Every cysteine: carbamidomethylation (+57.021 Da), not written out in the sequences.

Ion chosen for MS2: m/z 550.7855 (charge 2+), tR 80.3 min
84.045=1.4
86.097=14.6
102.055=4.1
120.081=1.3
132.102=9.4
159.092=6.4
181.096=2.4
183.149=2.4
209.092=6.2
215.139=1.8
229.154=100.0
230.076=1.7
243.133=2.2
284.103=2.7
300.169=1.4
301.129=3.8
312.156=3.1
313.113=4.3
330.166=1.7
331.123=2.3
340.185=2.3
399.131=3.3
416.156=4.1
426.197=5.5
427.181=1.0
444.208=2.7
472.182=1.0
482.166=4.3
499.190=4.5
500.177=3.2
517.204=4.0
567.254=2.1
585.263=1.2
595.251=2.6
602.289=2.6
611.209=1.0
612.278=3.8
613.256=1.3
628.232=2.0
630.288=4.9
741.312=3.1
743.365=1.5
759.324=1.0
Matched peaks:
132.10	y1 +L
229.15	y2 +P
301.13	b2 +WN
416.16	b3 +D
517.20	b4 +T
630.29	b5 +I
743.37	b6 +I
340.19	y3-18
284.10	b2-17
399.13	b3-17
499.19	b4-18
500.18	b4-17
612.28	b5-18
613.26	b5-17
602.29	a5
215.14	internal-TI
230.08	internal-ND
243.13	internal-IE
312.16	internal-DTI-18
313.11	internal-NDT-18
330.17	internal-DTI
331.12	internal-NDT
444.21	internal-NDTI
84.05	Imm-E-18
86.10	Imm-L/I
102.06	Imm-E
159.09	Imm-W
Best hit: WNDTIIEPL [very high, 99%]
Modifications: none
Molecular formula: C51H77N11O16
Error: +1.3 ppm
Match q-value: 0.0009
Protein match: 6,7-dimethyl-8-ribityllumazine synthase (SMACR_04237, A0A8S8ZM58)
Neutral mass: 1099.556 Da
Termini: one end was not made by the enzyme
Order taken from the database: W1-N2

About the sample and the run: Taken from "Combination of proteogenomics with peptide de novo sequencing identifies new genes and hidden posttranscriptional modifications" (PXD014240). Species: Sordaria macrospora. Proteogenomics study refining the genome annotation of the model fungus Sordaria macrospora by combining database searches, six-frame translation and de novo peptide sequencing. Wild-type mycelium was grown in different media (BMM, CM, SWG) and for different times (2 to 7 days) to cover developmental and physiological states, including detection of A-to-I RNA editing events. The sample: strain: R19027 (wild type); genotype: wild type; genome: PRJNA391581; material: mycelium; time: 7 days; medium: BMM liquid medium; method: trypsin digestion, pH 8. The sample was digested using trypsin.